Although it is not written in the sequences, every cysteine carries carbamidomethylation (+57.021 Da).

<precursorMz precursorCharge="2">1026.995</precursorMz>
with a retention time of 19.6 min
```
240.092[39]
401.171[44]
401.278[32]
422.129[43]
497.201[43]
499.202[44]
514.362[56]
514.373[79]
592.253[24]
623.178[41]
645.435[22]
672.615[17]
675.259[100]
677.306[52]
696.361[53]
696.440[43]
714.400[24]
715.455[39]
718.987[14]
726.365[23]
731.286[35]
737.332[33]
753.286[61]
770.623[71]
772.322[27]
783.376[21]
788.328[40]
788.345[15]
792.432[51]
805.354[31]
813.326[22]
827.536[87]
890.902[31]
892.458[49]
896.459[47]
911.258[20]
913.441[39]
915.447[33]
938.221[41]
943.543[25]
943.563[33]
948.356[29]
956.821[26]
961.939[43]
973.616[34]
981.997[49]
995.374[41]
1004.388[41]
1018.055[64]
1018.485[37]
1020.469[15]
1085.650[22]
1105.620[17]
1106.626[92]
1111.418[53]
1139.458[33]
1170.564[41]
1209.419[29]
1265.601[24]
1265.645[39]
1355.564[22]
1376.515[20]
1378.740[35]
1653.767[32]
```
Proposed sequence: SGQQNCLCYDLAELLLR, probability 0.90
Molecular formula: C86H141N25O29S2 | Share of listed intensity explained: 29% | Backbone bonds with an ion: 8 of 16 | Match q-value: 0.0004 | From protein: Tetratricopeptide repeat protein 21B (Ttc21b, Q0HA38) | Residues: 784-800 | Taxon: Mus musculus | Measured neutral mass: 2051.975 Da
What each peak is: {"401.171": "b4", "401.278": "y3", "497.201": "b5-H2O", "514.373": "y4", "675.259": "b6", "696.440": "y6-H2O", "788.328": "b7", "827.536": "y7", "948.356": "b8", "1018.485": "parent-NH3 2+", "1105.620": "y9", "1111.418": "b9", "1209.419": "b10-NH3", "1265.645": "y10", "1378.740": "y11"}

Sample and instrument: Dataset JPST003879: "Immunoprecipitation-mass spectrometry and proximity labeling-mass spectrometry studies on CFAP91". Sampled organism(s): Mus musculus. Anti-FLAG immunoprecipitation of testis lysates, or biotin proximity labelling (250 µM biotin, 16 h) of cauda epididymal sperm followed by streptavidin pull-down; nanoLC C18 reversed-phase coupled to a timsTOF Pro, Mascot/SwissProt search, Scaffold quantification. The sample: method: nanoLC-MS/MS, timsTOF Pro. Digestion was done with trypsin.